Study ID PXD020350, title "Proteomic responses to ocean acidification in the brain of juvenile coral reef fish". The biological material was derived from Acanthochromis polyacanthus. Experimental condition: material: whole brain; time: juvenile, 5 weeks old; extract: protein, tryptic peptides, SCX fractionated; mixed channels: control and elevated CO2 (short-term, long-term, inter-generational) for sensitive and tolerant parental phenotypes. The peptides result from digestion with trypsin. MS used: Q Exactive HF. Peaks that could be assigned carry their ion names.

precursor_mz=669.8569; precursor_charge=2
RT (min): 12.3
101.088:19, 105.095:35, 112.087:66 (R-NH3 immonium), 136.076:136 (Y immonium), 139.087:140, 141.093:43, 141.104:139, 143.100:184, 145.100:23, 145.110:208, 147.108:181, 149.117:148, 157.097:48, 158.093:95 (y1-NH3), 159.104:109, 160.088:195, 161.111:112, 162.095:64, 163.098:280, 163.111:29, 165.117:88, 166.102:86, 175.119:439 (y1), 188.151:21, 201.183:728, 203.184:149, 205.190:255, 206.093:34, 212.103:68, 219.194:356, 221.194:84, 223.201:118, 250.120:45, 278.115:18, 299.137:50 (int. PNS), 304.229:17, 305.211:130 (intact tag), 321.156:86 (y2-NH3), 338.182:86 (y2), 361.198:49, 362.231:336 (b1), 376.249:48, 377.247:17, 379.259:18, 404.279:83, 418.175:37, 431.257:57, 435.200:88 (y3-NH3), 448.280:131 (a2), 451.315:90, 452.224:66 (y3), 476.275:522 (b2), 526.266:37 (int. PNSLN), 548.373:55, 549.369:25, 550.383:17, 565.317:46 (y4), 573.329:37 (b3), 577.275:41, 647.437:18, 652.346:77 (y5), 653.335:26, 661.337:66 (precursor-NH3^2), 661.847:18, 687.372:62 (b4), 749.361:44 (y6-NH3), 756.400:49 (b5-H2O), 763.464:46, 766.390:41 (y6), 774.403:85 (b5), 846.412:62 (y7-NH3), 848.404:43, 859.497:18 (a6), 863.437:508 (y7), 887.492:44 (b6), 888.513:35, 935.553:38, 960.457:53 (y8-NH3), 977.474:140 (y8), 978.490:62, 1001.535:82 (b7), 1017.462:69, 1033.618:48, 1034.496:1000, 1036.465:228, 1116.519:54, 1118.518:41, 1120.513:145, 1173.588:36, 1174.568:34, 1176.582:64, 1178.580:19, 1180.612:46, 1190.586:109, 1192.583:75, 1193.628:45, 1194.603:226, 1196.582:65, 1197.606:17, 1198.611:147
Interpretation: [+304.2054]-GNPNSLNYR - 0.99
Theoretical neutral mass: 1337.6995 Da
Matched intensity: 33%
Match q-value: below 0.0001
Precursor neutral mass: 1337.699 Da